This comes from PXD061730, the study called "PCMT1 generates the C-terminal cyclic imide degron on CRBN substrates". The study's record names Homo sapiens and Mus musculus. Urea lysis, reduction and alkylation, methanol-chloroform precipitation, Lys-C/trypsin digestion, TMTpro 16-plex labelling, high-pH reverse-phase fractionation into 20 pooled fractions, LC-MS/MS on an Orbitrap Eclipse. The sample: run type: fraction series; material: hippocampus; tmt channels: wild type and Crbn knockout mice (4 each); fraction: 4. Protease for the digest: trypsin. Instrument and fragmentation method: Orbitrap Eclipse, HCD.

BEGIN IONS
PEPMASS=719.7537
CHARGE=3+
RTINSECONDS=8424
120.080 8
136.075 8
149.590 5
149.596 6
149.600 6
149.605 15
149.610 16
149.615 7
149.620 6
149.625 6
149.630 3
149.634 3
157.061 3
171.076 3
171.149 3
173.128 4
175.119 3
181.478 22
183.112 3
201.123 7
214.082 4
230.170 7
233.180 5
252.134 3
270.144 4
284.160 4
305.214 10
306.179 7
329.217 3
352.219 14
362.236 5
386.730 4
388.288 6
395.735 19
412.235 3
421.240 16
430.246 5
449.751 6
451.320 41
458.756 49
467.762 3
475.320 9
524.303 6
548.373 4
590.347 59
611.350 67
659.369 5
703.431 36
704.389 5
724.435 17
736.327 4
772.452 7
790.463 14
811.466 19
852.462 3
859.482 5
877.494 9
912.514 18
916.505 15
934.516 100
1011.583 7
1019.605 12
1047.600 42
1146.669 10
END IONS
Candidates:
- (+304.21)-GLDLSSGLVVTSLC(+57.02)K(+304.21) (99%)
Modifications: a TMTpro tag on the N-terminus, carbamidomethylation on C14 and a TMTpro tag on K15
Chemical formula: C82[13C]14H167N19[15N]4O29S
Precursor mass error: +1.0 ppm
Explained intensity: 63%
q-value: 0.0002
Stretches of unproven order: none
Explained peaks:
451.32 → y1
611.35 → y2
306.18 → y2++
724.44 → y3
811.47 → y4
912.51 → y5
1011.58 → y6
362.24 → b1
475.32 → b2
590.35 → b3
703.43 → b4
790.46 → b5
877.49 → b6
934.52 → b7
1047.60 → b8
1146.67 → b9
772.45 → b5-H2O
859.48 → b6-H2O
916.51 → b7-H2O
1019.61 → a8
173.13 → int LS-CO
183.11 → int LS-H2O
201.12 → int LS
305.21 → tag ion